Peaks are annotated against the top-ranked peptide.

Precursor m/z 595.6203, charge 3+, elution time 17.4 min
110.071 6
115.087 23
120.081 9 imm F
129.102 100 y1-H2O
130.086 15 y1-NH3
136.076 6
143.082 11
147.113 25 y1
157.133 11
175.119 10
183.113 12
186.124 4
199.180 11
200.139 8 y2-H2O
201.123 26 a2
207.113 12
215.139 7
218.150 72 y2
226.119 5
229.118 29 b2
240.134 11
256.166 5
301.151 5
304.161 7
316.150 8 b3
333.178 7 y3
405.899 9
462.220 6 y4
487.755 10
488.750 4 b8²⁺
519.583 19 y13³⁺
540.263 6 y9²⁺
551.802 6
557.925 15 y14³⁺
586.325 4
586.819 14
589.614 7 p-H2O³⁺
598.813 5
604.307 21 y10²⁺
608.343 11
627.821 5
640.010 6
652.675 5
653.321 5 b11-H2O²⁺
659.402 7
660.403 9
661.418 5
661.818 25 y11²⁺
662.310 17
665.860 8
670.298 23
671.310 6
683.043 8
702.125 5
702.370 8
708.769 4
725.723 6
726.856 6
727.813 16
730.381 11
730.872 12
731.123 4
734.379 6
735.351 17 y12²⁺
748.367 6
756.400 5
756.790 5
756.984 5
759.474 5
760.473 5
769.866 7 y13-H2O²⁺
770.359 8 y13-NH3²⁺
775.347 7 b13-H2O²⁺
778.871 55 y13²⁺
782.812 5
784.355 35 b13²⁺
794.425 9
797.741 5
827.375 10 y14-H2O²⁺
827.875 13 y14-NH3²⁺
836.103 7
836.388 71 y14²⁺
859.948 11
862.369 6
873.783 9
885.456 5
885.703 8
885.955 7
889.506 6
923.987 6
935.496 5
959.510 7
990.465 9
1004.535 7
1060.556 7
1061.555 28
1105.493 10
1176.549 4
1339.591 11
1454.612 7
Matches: {"LDSFDKNRFAEEDAK": "99%"}
Molecular formula: C77H117N21O28
Mass error: +0.8 ppm
Matched intensity: 52%
Bonds covered: 11 of 14
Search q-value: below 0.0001
Source protein: Redoxin domain protein (Amuc_0260, B2UMF4)
Position in protein: 544-558
Neutral mass: 1783.839 Da
Stretches of unproven order: N7-R8, F9-E11

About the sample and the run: Organism(s): Akkermansia muciniphila ATCC BAA-835. Experimental condition: strain: MucT (ATCC BAA-835); material: cells; medium: basal medium; treatment: vehicle control; time: 21 h. The protease used was trypsin. Fragmentation: HCD; instrument: Orbitrap Exploris 480.